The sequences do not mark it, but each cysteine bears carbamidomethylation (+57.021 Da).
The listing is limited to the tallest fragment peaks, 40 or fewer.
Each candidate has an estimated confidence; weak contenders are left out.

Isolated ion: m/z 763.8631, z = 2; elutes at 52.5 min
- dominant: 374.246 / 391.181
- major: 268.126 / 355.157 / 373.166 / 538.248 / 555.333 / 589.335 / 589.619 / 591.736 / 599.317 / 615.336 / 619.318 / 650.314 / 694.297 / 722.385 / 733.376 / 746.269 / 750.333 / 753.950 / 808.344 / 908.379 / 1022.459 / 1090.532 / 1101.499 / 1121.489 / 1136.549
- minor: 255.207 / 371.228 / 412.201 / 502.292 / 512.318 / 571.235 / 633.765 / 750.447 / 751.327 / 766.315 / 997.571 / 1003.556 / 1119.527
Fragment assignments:
391.181,y4+
538.248,y5+ +F
750.333,y7+ +PD
1022.459,y10+ +NTG
374.246,b3+ +ILF
619.318,b5+ +MN
1136.549,b10+
373.166,y4-H2O+
1119.527,b10-NH3+
Assignment: ILFMNTGPDFPTSS, 0.80

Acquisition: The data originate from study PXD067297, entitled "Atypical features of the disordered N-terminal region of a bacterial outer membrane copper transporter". The sample was prepared from Caulobacter vibrioides NA1000. Sample details: strain: NA1000; medium: PYE. The digestion used trypsin. Instrument: timsTOF Pro.